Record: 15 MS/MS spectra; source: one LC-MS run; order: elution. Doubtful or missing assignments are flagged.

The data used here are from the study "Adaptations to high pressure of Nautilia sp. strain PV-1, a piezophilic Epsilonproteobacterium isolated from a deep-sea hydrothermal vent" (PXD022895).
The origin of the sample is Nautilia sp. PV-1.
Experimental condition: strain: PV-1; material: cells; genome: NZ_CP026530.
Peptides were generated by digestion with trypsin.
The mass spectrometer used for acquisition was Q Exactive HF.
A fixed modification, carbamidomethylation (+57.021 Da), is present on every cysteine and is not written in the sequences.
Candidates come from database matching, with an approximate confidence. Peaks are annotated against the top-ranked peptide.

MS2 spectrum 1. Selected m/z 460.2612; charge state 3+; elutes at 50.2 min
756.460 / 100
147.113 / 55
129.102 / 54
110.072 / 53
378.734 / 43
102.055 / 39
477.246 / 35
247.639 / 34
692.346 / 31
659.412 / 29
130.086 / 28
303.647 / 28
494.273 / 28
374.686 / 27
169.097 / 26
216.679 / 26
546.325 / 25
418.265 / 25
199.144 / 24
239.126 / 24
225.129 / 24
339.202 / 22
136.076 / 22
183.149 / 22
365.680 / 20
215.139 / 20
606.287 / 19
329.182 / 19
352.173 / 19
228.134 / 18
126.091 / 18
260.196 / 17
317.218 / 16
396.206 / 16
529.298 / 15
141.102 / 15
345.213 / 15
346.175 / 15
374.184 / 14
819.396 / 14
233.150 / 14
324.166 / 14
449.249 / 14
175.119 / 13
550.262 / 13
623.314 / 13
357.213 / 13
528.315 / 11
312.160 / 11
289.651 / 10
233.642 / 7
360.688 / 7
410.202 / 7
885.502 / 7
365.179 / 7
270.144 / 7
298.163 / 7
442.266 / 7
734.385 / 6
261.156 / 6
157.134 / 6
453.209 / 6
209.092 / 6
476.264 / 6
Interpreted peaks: Imm-E (102.06), Imm-H (110.07), y1-H2O (129.10), y1-NH3 (130.09), y1 (147.11), b4-NH3++ (239.13), b4++ (247.64), y2 (260.20), b5-NH3++ (303.65), b5++ (312.16), y3 (317.22), int(SVH) (324.17), b3-H2O (339.20), b6-NH3++ (352.17), b3 (357.21), b6++ (360.69), y7++ (378.73), y4 (418.27), int(SVHE) (453.21), b4-H2O (476.26), b4-NH3 (477.25), b4 (494.27), y5-H2O (528.32), y5-NH3 (529.30), y5 (546.33), b5-NH3 (606.29), b5 (623.31), y6 (659.41), y7 (756.46), y8 (885.50)
Proposed sequence: [Acetyl]-KSVHEPLQTGLK, 90%

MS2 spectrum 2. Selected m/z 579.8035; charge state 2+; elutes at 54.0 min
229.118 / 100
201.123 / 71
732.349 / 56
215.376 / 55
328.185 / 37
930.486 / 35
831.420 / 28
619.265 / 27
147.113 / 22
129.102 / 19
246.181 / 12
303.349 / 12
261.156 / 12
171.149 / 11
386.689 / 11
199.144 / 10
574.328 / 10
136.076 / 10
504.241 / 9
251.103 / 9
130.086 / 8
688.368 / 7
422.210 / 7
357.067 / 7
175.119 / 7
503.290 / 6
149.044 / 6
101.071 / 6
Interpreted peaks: -
Proposed sequence: unidentified

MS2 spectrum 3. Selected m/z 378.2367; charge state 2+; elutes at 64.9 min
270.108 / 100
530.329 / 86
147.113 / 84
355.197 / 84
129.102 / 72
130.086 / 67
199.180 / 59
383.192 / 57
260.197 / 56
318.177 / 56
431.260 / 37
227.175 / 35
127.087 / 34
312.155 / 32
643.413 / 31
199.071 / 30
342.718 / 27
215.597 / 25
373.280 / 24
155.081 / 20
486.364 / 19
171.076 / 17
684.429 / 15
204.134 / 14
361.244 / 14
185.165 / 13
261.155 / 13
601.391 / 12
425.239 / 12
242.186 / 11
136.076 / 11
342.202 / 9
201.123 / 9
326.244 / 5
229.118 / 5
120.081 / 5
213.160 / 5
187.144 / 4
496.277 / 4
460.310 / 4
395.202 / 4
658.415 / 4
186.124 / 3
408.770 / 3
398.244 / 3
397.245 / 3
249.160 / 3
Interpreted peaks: a2 (127.09), y1-H2O (129.10), y1-NH3 (130.09), y1 (147.11), b2 (155.08), y2-H2O (242.19), y2 (260.20), b3 (270.11), int(DII) (342.20), a4 (355.20), y3 (373.28), b4 (383.19), y4 (486.36), b5 (496.28), y5 (601.39), y6 (658.42)
Proposed sequence: [Delta:H(2)C(2)]-AGDIILK, 80%

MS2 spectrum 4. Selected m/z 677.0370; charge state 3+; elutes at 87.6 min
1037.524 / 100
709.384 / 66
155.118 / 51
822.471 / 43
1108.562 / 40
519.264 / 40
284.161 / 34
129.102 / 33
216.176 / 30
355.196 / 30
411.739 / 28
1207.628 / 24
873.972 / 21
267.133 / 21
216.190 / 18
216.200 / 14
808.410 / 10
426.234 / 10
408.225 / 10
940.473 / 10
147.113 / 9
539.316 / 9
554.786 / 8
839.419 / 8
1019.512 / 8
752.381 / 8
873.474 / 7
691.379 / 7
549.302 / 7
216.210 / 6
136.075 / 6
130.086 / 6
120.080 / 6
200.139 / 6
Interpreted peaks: Imm-F (120.08), y1-H2O (129.10), y1-NH3 (130.09), y1 (147.11), b2-NH3 (267.13), b2 (284.16), b7++ (355.20), b8++ (411.74), int(PSVAA) (426.23), y9++ (519.26), int(PSVAAI) (539.32), b5-H2O (549.30), y10++ (554.79), b7-H2O (691.38), b7 (709.38), b8 (822.47), y7 (839.42), y17++ (873.47), y8 (940.47), y9-H2O (1019.51), y9 (1037.52), y10 (1108.56), y11 (1207.63)
Proposed sequence: [Delta:H(2)C(2)]-EKPSVAAIVAPTSSNKFEK, 90%

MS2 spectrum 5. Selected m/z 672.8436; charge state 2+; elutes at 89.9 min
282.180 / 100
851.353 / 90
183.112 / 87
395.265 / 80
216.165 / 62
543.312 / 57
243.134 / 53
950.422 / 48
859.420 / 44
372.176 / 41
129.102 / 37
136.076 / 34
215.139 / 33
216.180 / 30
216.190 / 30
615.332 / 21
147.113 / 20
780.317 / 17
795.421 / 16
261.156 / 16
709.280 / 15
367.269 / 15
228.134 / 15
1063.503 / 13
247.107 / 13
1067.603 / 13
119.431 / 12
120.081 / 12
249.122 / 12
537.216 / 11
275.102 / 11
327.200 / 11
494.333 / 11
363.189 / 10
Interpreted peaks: y1-H2O (129.10), y1 (147.11), b2 (183.11), b3 (282.18), y3 (363.19), a4 (367.27), b4 (395.27), b5 (494.33), y6 (709.28), y7 (780.32), y8 (851.35), y9 (950.42), y10 (1063.50)
Proposed sequence: [Delta:H(2)C(2)]-VGVLVAAACDSEK, 85%

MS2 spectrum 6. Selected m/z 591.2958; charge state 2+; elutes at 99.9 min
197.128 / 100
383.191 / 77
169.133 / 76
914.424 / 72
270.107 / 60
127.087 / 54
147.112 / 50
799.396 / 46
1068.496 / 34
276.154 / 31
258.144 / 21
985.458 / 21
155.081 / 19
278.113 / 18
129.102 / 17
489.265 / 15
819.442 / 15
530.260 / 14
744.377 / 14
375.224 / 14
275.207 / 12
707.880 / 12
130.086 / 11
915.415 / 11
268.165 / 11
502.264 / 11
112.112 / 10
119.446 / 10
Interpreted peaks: a1 (112.11), y1-H2O (129.10), y1-NH3 (130.09), y1 (147.11), a2 (169.13), b2 (197.13), y2-H2O (258.14), b3 (268.17), y2 (276.15), int(YN) (278.11), y3 (375.22), b4 (383.19), y4 (489.27), a5 (502.26), b5 (530.26), y6 (799.40), y7 (914.42), y8 (985.46)
Proposed sequence: [Delta:H(2)C(2)]-IGADFYNVEK, 85%

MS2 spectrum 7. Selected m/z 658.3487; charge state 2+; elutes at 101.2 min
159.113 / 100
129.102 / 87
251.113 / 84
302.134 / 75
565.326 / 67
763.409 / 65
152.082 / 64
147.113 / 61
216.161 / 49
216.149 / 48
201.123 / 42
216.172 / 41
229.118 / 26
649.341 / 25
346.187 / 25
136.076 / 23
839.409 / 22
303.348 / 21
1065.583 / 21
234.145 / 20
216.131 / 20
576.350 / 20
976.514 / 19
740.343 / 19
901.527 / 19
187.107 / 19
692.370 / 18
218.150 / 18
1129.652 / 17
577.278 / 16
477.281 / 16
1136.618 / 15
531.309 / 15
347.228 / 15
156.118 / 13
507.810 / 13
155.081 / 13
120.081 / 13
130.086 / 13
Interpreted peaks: y1-H2O (129.10), y1-NH3 (130.09), Imm-Y (136.08), y1 (147.11), a1 (152.08), y2 (234.15), b2 (251.11), b3-H2O (346.19), y3 (347.23), b4 (477.28), b5 (576.35), y5 (577.28), parent-H2O++ (649.34), y6 (740.34), y7 (839.41), y9 (1065.58), y10 (1136.62)
Proposed sequence: [Acetyl]-HALIVYDDLSK, 80%

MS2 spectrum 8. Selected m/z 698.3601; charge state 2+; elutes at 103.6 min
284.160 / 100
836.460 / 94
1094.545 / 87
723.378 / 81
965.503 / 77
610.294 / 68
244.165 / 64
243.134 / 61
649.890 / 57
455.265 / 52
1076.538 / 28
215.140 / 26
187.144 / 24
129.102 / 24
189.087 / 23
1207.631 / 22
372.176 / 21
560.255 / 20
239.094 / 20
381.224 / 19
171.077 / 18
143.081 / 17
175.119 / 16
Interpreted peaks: y1-H2O (129.10), b2-H2O (171.08), int(TL-CO) (187.14), b2 (189.09), int(TL) (215.14), int(LE) (243.13), y2 (244.17), b3-H2O (284.16), int(LEE) (372.18), y3 (381.22), b5 (560.26), y5 (610.29), y6 (723.38), y7 (836.46), y8 (965.50), y9-H2O (1076.54), y9 (1094.55), y10 (1207.63)
Proposed sequence: STLEEILNN[Deamidated]HPK, 65% / STLEEILN[Deamidated]NHPK, 35%
Same sequence; the site is what is uncertain.

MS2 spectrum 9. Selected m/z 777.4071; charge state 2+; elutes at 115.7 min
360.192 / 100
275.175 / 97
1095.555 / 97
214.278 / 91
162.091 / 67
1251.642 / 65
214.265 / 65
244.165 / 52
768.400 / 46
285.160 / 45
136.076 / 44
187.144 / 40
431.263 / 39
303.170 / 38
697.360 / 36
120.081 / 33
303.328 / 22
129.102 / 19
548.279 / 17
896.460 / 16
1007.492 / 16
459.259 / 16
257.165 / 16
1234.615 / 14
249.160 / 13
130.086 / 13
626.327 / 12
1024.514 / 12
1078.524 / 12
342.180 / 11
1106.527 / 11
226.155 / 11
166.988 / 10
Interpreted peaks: Imm-F (120.08), y1-H2O (129.10), y1-NH3 (130.09), a1 (162.09), a2 (275.18), b2-H2O (285.16), b2 (303.17), b3-H2O (342.18), b3 (360.19), y4 (431.26), b4 (459.26), y10++ (548.28), y12++ (626.33), y6 (697.36), y7 (768.40), y8 (896.46), y9-NH3 (1007.49), y9 (1024.51), y10-NH3 (1078.52), y10 (1095.56), b10-NH3 (1106.53), y12-NH3 (1234.62), y12 (1251.64)
Proposed sequence: [Acetyl]-FLGVAQQAHEGNLK, 75%

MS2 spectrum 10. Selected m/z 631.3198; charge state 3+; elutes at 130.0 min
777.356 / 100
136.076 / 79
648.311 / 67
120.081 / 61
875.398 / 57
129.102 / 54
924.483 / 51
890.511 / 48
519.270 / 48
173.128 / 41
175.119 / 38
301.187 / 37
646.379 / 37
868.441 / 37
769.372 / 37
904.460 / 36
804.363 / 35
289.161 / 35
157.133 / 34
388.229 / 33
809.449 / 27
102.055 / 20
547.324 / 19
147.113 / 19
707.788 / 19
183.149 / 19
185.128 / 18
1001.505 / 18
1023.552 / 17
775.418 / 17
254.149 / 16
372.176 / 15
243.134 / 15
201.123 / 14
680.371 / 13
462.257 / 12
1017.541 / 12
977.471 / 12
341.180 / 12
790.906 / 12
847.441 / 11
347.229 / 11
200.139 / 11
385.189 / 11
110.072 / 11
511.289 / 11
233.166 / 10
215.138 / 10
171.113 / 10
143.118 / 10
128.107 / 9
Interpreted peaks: Imm-E (102.06), a2 (157.13), y1 (175.12), b2 (185.13), y2 (289.16), int(EEL) (372.18), y3 (388.23), y4 (519.27), y5 (648.31), y6 (777.36), y8 (977.47), b9 (1001.51)
Proposed sequence: ALTKEELESIEEMVNR with an M+1 precursor, 99%

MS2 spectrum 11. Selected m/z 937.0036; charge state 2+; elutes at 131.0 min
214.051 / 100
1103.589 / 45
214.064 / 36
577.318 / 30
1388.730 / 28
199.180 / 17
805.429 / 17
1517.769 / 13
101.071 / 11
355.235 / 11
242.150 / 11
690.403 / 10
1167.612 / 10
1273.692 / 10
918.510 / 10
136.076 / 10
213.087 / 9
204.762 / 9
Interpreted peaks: Imm-Q (101.07), a2 (199.18), b3 (355.24), y5 (577.32), y6 (690.40), y7 (805.43), y8 (918.51), y13 (1388.73), y14 (1517.77)
Proposed sequence: ILQENGIDAIDISEITK with an M+1 precursor, 90%

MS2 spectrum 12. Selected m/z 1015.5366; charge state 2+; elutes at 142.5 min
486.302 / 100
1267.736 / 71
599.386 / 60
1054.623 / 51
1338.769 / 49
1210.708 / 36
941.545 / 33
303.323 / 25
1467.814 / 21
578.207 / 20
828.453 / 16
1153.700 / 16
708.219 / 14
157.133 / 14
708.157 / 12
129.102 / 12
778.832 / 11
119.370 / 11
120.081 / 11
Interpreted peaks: Imm-F (120.08), a2 (157.13), y4 (486.30), y5 (599.39), y7 (828.45), y8 (941.55), y9 (1054.62), y10 (1153.70), y11 (1210.71), y12 (1267.74), y13 (1338.77), y14 (1467.81)
Proposed sequence: AIDDFEAGGVIINDIPTLR with an M+1 precursor, 99%

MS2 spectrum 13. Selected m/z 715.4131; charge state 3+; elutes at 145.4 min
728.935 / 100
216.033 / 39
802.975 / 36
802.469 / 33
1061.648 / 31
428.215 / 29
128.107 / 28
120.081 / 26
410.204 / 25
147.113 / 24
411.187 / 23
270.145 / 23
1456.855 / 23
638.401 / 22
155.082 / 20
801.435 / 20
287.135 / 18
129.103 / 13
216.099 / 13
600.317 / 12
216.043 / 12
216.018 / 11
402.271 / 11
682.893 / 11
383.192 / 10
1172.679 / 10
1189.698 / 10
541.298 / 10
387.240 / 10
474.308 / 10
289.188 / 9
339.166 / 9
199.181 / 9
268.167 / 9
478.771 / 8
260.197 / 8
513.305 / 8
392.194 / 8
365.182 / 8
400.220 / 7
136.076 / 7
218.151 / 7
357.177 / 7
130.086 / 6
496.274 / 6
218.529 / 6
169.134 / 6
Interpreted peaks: Imm-F (120.08), a1 (128.11), y1-H2O (129.10), y1-NH3 (130.09), y1 (147.11), int(PG) (155.08), y2 (218.15), int(PGI) (268.17), b2 (270.15), y3 (289.19), b3-H2O (339.17), b3 (357.18), a4 (400.22), y4 (402.27), b4-H2O (410.20), b4-NH3 (411.19), b4 (428.22), y9++ (474.31), a5 (513.31), b5 (541.30), y6 (638.40), y15++ (728.94), y16++ (802.47), y16++ isotope (802.98), y11 (1061.65), y12-NH3 (1172.68), y12 (1189.70), y15 (1456.86)
Proposed sequence: [Acetyl]-INSAIFPGIQGGPLVHVIAAK, 85%

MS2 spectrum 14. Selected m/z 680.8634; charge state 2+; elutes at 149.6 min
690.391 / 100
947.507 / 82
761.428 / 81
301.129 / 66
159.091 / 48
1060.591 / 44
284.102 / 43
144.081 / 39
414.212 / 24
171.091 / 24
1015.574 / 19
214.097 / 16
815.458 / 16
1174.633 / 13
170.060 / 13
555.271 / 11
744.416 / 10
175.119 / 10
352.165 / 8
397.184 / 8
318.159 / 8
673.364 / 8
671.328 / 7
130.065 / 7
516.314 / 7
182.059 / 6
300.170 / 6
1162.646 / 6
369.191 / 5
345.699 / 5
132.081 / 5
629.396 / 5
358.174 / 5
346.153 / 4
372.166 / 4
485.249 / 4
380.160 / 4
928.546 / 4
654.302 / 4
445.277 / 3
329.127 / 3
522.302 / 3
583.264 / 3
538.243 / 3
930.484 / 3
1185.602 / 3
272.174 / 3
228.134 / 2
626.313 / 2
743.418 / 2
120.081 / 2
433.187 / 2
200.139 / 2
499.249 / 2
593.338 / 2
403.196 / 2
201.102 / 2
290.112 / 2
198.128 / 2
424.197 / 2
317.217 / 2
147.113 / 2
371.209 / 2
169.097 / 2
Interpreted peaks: -
Proposed sequence: no confident match

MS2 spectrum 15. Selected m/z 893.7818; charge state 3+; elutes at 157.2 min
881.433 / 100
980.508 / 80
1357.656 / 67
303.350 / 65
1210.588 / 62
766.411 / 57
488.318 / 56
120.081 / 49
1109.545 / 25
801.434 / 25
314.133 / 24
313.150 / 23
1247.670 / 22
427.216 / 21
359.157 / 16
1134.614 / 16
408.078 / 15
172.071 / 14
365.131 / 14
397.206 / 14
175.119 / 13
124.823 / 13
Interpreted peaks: Imm-F (120.08), b2 (172.07), y1 (175.12), int(TEQ) (359.16), y4 (488.32), y6 (766.41), y7 (881.43), y8 (980.51), y9 (1109.55), y10 (1210.59), y11 (1357.66)
Proposed sequence: GNFNFGLTEQLVFTEVDYDSIIR with an M+2 precursor, 90%